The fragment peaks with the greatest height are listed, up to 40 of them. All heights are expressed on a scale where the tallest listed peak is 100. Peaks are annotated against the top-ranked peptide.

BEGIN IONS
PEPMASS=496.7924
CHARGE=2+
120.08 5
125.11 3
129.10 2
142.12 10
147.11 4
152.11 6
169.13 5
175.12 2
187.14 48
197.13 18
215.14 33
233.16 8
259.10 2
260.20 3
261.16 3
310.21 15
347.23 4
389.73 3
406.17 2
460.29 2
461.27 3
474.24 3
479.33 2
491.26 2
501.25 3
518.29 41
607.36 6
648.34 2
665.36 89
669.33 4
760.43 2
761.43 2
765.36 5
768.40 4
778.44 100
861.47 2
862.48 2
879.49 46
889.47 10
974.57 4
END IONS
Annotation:
immonium F: 120.08
y1-H2O: 129.10
y1: 147.11
a2: 187.14
b2-H2O: 197.13
b2: 215.14
internal-LF-CO: 233.16
internal-GNS: 259.10
y2: 260.20
internal-LF: 261.16
b3-H2O: 310.21
y3: 347.23
y7²⁺: 389.73
internal-FGNS: 406.17
y4: 461.27
y5: 518.29
y6-NH3: 648.34
y6: 665.36
y7-H2O: 760.43
y7-NH3: 761.43
y7: 778.44
y8: 879.49
First choice: LTLFGNSLK (almost certain)
PTMs: none; Formula: C46H77N11O13; Precursor mass error: +0.0 ppm; Share of listed intensity explained: 85%; Neutral mass: 991.570 Da

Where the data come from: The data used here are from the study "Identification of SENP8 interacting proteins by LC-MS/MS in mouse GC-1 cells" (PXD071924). Sampled organism(s): Mus musculus. Experimental condition: strain: GC-1 spermatogonial cell line; material: cell lysate; extract: anti-Flag immunoprecipitation, in-gel digest. Cleaved with trypsin. Data were collected on Orbitrap Fusion Lumos. Where isotope peaks gave a fragment's charge, it was converted to its singly charged m/z.